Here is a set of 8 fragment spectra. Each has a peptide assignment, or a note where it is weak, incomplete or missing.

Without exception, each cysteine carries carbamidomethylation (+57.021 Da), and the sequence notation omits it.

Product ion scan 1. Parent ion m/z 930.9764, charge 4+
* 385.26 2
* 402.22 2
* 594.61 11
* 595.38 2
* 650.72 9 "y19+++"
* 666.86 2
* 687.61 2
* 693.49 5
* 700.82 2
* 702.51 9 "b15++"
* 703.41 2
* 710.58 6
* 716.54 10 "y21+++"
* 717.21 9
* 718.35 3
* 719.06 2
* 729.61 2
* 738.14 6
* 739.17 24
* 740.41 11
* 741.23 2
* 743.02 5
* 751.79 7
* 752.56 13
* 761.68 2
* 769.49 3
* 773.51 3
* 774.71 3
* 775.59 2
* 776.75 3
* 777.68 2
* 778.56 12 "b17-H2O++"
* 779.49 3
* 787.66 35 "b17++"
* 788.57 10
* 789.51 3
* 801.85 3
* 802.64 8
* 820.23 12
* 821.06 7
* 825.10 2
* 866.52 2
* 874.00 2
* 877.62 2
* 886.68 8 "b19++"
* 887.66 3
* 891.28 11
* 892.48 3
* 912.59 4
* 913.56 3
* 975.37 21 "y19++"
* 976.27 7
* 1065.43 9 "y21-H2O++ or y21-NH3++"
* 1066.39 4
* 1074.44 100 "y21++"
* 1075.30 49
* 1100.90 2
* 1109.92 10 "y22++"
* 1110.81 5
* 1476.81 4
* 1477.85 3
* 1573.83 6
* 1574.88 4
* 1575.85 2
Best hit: TSDAGDTRPMASAAAVAPTPAPPLPTPVAAEGPPERPR as its M+1 isotope (probable)

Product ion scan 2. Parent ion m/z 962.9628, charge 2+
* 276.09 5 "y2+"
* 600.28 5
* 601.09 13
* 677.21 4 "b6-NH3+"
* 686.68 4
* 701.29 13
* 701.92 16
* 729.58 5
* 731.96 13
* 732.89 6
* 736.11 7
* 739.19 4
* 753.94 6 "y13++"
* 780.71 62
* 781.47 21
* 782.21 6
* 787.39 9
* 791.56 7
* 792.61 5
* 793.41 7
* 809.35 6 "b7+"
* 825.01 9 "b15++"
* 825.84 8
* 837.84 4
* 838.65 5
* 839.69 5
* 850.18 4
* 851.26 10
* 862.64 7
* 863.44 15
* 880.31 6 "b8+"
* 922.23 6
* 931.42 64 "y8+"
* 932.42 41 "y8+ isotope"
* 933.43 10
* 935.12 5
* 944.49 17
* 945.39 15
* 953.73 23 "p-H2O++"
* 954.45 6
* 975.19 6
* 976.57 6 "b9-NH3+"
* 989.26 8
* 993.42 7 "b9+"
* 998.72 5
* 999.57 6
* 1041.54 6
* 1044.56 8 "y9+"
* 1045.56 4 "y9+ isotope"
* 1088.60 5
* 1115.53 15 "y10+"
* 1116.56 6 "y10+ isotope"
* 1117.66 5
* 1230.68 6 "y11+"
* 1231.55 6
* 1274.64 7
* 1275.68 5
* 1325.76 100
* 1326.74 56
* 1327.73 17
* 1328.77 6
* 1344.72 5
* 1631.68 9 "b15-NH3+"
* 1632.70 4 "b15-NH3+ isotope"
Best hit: QAMSYIDAIPAEDKDTR as its M+1 isotope (probable)

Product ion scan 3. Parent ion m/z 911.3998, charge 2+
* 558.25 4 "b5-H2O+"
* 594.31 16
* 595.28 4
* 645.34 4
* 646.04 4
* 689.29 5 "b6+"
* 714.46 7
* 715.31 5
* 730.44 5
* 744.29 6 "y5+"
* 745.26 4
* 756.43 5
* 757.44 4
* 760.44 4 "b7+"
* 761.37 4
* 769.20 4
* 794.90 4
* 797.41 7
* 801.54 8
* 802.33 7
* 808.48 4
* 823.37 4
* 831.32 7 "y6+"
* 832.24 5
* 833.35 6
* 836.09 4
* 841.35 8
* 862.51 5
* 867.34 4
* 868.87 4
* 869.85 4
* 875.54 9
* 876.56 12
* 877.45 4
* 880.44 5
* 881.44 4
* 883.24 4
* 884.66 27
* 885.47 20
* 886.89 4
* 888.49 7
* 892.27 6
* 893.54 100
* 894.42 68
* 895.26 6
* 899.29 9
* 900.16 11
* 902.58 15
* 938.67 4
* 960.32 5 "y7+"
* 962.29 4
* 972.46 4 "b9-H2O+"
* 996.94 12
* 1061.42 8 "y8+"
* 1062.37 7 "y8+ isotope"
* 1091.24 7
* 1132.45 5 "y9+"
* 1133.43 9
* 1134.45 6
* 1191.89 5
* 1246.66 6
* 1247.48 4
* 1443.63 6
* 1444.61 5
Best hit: DLM(ox)SLLATESCDMYR as its M+1 isotope (likely)

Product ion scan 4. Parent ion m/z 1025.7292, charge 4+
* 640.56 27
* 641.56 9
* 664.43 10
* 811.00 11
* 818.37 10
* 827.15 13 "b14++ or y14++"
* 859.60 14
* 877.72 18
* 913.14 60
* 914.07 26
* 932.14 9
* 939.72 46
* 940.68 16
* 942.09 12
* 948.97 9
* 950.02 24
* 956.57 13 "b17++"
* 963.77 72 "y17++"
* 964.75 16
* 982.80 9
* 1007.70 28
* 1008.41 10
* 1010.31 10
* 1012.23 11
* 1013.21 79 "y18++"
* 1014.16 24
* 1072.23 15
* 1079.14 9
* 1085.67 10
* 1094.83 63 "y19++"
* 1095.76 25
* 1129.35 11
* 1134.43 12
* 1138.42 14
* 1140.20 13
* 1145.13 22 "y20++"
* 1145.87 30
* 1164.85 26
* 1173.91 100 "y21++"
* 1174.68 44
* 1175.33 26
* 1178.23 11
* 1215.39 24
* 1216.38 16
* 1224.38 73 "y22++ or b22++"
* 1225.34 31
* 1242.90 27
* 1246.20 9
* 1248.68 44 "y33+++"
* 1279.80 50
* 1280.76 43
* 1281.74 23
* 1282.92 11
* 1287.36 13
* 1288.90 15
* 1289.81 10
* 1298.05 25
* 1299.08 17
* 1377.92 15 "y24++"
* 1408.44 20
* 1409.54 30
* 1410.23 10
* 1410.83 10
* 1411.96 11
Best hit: ELNPDIKDFDASCFTGTYVTGDIDEAYLQKLEMSGR as its M+1 isotope (probable)

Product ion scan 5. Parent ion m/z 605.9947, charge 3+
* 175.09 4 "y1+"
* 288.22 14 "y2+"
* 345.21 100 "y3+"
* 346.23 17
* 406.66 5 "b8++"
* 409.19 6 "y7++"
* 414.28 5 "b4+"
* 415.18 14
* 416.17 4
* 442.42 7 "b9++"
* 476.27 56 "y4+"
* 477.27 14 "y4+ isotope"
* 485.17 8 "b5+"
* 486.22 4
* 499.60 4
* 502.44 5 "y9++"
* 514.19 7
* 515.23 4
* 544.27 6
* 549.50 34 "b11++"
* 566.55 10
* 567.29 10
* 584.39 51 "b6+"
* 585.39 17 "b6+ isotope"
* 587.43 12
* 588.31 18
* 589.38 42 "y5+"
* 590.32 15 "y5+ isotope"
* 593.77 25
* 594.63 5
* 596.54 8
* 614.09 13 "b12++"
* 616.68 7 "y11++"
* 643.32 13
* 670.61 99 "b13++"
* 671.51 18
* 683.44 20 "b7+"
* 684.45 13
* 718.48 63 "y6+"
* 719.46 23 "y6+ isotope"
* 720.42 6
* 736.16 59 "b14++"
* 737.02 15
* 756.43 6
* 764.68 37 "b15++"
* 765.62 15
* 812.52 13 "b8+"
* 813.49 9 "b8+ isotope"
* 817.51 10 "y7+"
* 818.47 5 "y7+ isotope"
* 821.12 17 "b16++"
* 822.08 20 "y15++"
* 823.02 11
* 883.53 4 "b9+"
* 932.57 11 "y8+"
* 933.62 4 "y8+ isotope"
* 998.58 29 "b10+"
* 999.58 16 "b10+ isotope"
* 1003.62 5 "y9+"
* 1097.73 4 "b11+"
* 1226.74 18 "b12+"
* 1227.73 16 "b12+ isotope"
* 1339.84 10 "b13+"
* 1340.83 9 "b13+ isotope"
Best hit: TALQAVVEADVELMGLR as its M+1 isotope (confident)

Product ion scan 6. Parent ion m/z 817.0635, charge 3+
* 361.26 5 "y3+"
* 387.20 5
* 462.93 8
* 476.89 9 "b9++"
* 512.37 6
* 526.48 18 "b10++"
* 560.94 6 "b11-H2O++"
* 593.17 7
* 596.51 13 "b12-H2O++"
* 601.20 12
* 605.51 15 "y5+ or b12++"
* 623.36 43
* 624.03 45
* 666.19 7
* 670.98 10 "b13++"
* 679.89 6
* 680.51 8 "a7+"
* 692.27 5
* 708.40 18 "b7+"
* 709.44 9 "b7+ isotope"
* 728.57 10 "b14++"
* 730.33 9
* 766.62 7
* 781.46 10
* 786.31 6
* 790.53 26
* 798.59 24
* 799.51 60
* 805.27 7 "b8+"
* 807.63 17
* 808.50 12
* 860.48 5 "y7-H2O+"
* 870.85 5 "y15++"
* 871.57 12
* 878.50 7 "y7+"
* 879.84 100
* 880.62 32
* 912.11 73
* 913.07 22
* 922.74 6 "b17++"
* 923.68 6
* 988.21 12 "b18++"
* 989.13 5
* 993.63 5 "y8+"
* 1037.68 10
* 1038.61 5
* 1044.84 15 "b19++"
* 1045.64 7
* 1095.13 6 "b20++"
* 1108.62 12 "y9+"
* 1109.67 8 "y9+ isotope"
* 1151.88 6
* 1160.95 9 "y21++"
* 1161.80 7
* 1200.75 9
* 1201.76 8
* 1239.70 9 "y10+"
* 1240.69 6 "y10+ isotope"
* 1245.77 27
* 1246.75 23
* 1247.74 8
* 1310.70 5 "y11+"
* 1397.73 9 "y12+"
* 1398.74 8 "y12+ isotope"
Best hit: KGEGAQHPFVSAMDDCLMITIK as its M+1 isotope (confident)

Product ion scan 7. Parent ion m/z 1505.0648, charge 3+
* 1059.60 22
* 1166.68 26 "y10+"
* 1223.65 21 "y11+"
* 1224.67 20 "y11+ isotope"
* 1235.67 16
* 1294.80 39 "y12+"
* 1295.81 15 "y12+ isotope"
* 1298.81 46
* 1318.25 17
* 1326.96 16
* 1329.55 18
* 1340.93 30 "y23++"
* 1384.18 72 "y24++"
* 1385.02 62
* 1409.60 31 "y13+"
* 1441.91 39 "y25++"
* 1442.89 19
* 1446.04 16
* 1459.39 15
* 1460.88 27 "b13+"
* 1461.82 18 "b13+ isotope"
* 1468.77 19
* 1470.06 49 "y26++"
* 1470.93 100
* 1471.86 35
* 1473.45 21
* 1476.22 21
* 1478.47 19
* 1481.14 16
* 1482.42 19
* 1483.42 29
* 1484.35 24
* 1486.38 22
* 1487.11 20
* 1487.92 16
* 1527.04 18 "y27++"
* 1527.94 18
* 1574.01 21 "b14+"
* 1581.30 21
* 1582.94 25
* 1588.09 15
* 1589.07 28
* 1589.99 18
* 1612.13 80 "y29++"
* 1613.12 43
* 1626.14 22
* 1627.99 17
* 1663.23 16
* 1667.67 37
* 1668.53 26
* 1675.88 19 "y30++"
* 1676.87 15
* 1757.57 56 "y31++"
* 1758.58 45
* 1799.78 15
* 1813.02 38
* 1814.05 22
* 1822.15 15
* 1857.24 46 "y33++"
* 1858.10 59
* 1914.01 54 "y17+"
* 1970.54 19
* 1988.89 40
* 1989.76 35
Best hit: YAEPLLLAQYQGLLGDSPDYLYDMFLLDAGPPHLDSDVMR as its M+1 isotope (probable)

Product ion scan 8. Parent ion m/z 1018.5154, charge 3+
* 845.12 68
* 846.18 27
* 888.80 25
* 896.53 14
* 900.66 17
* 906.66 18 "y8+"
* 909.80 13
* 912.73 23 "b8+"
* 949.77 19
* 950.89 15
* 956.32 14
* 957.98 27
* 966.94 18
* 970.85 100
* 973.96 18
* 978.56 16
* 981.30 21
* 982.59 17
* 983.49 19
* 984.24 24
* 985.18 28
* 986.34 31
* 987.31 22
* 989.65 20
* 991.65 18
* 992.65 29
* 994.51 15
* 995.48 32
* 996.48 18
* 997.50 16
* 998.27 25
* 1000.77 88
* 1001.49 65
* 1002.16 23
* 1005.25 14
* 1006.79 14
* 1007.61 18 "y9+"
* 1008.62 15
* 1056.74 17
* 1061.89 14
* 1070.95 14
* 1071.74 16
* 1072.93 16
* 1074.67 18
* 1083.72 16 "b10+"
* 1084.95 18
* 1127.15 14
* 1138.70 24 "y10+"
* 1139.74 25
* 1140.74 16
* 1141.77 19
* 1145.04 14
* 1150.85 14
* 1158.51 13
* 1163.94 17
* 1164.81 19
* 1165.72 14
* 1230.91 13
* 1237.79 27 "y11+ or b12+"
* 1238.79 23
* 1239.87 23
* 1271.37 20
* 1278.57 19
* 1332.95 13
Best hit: VDNNRVTLGNGPTFGCIVMTDFLEALAK as its M+1 isotope (possible)

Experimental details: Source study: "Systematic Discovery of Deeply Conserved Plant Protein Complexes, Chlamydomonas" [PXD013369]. Taxonomy: Chlamydomonas reinhardtii. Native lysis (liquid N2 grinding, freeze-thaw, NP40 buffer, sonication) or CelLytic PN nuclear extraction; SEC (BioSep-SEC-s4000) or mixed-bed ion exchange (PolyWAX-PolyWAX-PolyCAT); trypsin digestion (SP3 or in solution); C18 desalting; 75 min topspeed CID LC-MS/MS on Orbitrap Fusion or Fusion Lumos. Protease for the digest: trypsin. The fragment scans are low resolution (about ±0.5 m/z).